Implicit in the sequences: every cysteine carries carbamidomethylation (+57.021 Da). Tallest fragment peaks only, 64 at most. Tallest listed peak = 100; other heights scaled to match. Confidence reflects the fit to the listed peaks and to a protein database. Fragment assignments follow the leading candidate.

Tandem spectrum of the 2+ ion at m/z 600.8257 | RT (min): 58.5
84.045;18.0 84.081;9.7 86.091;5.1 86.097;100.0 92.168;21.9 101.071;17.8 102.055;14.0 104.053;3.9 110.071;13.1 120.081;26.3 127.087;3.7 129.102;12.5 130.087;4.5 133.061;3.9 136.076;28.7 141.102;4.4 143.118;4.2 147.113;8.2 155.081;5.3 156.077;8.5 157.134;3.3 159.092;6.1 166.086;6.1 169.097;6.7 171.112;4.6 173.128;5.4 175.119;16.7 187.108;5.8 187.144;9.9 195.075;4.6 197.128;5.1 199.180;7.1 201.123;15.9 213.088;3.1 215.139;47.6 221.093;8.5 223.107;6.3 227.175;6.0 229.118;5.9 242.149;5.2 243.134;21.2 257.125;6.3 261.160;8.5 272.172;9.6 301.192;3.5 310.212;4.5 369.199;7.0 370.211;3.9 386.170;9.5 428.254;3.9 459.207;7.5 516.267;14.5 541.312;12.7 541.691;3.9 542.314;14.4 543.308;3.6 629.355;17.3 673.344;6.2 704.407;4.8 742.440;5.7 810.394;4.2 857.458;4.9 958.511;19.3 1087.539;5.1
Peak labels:
* 175.119 = y1 +R
* 369.199 = y3 +GH
* 516.267 = y4 +F
* 629.355 = y5 +L
* 742.440 = y6 +I
* 857.458 = y7 +D
* 958.511 = y8 +T
* 1087.539 = y9 +E
* 243.134 = b2 +LE
* 459.207 = b4 +TD
* 215.139 = a2
* 199.180 = internal-IL-CO
* 201.123 = internal-DI-CO
* 227.175 = internal-IL
* 229.118 = internal-DI
* 261.160 = internal-LF
* 84.045 = E-H2O immonium
* 86.097 = L/I immonium
* 102.055 = E immonium
* 110.071 = H immonium
* 120.081 = F immonium
Candidate sequences: {"LETDILFGHR": 0.99}
Molecular formula: C54H85N15O16
Monoisotopic mass: 1199.6299 Da
Cleavages seen: 8 of 9
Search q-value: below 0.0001
Observed mass: 1199.637 Da

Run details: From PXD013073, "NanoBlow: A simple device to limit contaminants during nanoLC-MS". Sample: Mus musculus. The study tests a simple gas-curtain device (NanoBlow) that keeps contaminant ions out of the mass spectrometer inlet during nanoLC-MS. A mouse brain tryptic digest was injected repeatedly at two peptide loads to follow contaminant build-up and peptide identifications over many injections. Sample conditions: material: brain tryptic digest; dose: 100 ng peptide injected. The enzyme used for digestion was trypsin. Fragmentation: HCD; instrument: Q Exactive.